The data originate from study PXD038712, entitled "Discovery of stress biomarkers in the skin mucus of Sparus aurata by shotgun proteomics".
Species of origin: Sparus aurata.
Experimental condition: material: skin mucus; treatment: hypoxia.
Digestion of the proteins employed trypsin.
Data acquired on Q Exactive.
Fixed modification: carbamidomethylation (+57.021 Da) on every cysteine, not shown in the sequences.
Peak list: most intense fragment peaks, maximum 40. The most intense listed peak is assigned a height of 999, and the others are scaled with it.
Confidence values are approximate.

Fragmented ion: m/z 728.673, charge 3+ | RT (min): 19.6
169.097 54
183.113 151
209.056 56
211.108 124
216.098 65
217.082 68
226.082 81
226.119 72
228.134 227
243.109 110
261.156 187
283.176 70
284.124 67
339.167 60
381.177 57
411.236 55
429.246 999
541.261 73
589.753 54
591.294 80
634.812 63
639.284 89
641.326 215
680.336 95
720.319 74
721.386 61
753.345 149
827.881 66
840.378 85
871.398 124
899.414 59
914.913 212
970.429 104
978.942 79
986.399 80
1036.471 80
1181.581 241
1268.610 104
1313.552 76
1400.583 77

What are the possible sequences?
LNQSSEEQSPGKEEPDPANK
Estimated confidence: 0.99

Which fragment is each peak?
169.10 is internal PA, 211.11 is b2-17, 216.10 is internal QS, 217.08 is internal SE, 228.13 is b2, 243.11 is internal NQ, 261.16 is y2, 283.18 is internal PGK, 284.12 is internal DPA, 339.17 is b3-17, 381.18 is internal PDPA, 411.24 is y4-18, 429.25 is y4, 541.26 is internal PGKEE, 591.29 is y11(2+), 634.81 is y12(2+), 641.33 is y6, 753.35 is y7-17, 827.88 is y15(2+), 871.40 is y16(2+), 899.41 is y8, 914.91 is y17(2+), 970.43 is y18-17(2+), 978.94 is y18(2+), 986.40 is b9-17, 1181.58 is y11, 1268.61 is y12

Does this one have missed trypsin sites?
Missed after K12; count 1.

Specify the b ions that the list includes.
b2.

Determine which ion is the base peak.
Peak m/z 429.246 -> y4: the last 4 residues (PANK), charge 1+.

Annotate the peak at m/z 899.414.
m/z 899.414 = y8; the last 8 residues (EEPDPANK), charge 1+.